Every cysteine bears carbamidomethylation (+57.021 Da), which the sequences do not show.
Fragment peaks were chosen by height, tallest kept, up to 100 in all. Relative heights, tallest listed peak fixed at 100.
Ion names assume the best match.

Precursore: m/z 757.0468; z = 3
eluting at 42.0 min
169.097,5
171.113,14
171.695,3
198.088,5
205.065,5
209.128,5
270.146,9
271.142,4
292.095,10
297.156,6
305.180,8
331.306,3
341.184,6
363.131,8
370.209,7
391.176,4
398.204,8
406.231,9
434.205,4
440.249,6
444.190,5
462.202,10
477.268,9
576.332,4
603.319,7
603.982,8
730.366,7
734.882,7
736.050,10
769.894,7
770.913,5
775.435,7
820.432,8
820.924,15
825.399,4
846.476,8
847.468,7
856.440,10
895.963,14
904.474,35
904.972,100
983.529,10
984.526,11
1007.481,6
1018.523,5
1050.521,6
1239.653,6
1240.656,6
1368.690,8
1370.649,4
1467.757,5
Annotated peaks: 171.113 -> b2+, 270.146 -> internal-PAT, 271.142 -> internal-AAQ, 292.095 -> internal-SGM[Oxidation], 297.156 -> b4-H2O+, 305.180 -> y3+, 341.184 -> internal-PATA, 370.209 -> internal-AAQV, 398.204 -> b5-CH4SO+, 406.231 -> y4+, 434.205 -> a5+, 440.249 -> internal-PATAV, 444.190 -> b5-H2O+, 462.202 -> b5+, 477.268 -> y5+, 576.332 -> y6+, 769.894 -> y15++, 775.435 -> y8+, 820.432 -> y16++, 846.476 -> y9+, 895.963 -> y18-NH3++, 904.474 -> y18++, 983.529 -> y10+, 984.526 -> y10+ isotope, 1239.653 -> y12+, 1240.656 -> y12+ isotope, 1368.690 -> y13+, 1467.757 -> y14+
First choice: VASGM[Oxidation]PATAVEQQHAAQVATGTK
Posterior probability: 0.99
Also possible: none found
Modified residues: oxidation on M5; Elemental formula: C94H157N29O34S; Precursor error: +0.8 ppm; Intensity explained: 50%; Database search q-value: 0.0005; From protein: Glycine zipper domain-containing protein (RvY_13337-1, A0A1D1VW31); Protein's organism: Ramazzottius varieornatus; Measured neutral mass: 2268.119 Da; Residues the ladder does not order: V1-A2, S3-M5, P6-A7, A16-Q17, G21-K23

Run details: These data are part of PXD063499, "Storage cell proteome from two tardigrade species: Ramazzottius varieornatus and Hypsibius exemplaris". Species listed for the study: Ramazzottius varieornatus and Hypsibius exemplaris. Two tardigrade species with different desiccation tolerance were compared by proteomics of their isolated storage cells, aiming to identify protein differences that could explain the tolerance disparity. Storage cells were isolated from starved adult animals of each species. Digested with trypsin. Fragmentation: HCD; instrument: Orbitrap Exploris 480.